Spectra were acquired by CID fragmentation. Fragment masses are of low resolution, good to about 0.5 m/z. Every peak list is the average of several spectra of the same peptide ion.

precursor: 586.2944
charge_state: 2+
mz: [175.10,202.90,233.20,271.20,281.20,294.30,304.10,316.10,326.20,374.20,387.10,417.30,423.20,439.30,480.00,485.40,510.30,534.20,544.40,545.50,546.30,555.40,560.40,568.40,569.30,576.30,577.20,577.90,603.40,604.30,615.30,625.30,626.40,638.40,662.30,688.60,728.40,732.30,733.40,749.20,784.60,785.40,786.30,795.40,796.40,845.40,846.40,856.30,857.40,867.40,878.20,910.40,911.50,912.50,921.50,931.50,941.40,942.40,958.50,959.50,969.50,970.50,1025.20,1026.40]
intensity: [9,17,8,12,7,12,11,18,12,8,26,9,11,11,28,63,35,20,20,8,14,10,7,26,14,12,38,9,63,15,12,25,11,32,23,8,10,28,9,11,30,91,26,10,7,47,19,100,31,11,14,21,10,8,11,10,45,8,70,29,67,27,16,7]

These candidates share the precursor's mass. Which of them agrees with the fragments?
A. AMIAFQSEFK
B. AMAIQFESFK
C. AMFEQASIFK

The peptide is AMIAFQSEFK (A). Matched b and y ions per candidate: 16 for A, 10 for B and 6 for C.

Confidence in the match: 0.99
Assigned peaks: [(856.30, "y7"), (785.40, "y6"), (969.50, "y8"), (485.40, "y8 2+"), (577.20, "parent-H2O 2+"), (510.30, "y4"), (638.40, "y5"), (857.40, "y7 isotope"), (732.30, "b7-NH3"), (970.50, "y8 isotope"), (387.10, "b4"), (786.30, "y6 isotope"), (662.30, "b6"), (534.20, "b5"), (316.10, "b3"), (202.90, "b2"), (878.20, "b8"), (294.30, "y2"), (423.20, "y3"), (749.20, "b7"), (175.10, "a2"), (733.40, "b7-NH3 isotope")]